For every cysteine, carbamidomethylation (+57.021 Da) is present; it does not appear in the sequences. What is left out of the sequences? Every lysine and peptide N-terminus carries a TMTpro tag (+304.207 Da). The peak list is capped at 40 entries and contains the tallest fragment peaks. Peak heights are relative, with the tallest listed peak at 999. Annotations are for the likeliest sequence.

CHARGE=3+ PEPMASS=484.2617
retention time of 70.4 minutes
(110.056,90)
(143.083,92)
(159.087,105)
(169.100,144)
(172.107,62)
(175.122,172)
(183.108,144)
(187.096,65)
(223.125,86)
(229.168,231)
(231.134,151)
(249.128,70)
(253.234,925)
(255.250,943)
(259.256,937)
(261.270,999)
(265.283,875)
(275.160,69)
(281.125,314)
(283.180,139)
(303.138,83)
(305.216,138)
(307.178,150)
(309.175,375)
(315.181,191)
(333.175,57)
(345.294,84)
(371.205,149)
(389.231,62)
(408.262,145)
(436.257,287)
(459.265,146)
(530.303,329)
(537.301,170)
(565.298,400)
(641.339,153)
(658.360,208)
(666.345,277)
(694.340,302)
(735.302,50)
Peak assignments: {"175.122": "y1+", "305.216": "cleaved tag", "371.205": "y3-NH3+", "408.262": "a1+", "436.257": "b1+", "459.265": "y4+", "530.303": "y5+", "537.301": "a2+", "565.298": "b2+", "641.339": "y6-NH3+", "658.360": "y6+", "666.345": "a3+", "694.340": "b3+"}
First choice: MEEVQAANVR (prob. 99%)
Modified residues: only the fixed ones
Molecular formula: C54[13C]7H104N16[15N]2O20S
Error: +4.3 ppm
Matched intensity: 28%
Bonds covered: 7 of 9
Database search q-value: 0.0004
Observed mass: 1449.763 Da
Order not shown by the fragments: A7-V9

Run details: Organism(s): Cricetulus griseus. The protein sample was treated with trypsin for digestion. The instrument used was timsTOF Pro.